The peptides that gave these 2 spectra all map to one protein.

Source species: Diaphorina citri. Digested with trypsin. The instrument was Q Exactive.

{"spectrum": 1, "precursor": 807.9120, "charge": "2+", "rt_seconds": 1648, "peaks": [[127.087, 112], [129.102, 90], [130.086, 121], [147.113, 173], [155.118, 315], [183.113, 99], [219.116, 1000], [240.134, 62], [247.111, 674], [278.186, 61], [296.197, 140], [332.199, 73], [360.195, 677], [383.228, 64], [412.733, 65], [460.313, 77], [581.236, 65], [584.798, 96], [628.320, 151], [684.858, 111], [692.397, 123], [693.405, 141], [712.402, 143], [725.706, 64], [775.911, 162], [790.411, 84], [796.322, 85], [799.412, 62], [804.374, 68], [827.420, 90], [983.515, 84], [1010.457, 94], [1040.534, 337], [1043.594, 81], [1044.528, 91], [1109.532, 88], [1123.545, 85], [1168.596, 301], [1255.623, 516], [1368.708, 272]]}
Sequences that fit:
* M(ox)VLSGAGGVDHDTLVK [confident, 99%]
Ions assigned: 219.12 a2; 360.20 b3; 247.11 b2; 1255.62 y13; 1040.53 y10; 1168.60 y12; 1368.71 y14; 147.11 y1; 775.91 p-CH4SO 2+; 628.32 y13 2+; 712.40 y6; 296.20 b3-CH4SO; 130.09 y1-NH3; 684.86 y14 2+; 183.11 b2-CH4SO; 584.80 y12 2+; 129.10 y1-H2O; 827.42 y7; 983.52 y9; 460.31 y4; 332.20 a3; 383.23 b4-CH4SO

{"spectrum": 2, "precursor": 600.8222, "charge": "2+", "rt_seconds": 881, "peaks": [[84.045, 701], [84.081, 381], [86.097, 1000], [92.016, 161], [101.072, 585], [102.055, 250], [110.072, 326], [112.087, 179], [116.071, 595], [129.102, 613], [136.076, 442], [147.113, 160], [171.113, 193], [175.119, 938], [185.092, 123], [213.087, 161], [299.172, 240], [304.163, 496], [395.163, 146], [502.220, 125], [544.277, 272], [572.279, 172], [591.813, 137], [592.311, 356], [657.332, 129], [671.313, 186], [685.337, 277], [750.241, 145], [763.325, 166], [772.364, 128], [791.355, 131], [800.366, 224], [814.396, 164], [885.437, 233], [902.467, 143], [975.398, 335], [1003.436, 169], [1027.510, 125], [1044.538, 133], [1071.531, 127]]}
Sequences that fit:
* LGQAEIERER [confident, 98%]
Ions assigned: 86.10 L/I immonium; 175.12 y1; 84.05 E-H2O immonium; 101.07 Q immonium; 304.16 y2; 592.31 p-NH3 2+; 544.28 y9 2+; 102.06 E immonium; 299.17 b3; 885.44 y7-NH3; 171.11 b2; 112.09 R-NH3 immonium; 572.28 y4-NH3; 814.40 y6-NH3; 902.47 y7; 591.81 p-H2O 2+

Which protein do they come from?
Mitochondrial-processing peptidase subunit beta (LOC103512280, A0A1S3D669).

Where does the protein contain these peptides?
LGQAEIERER (61-70), MVLSGAGGVDHDTLVK (134-149).

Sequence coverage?
The covered part amounts to 26 of 386 residues (7%).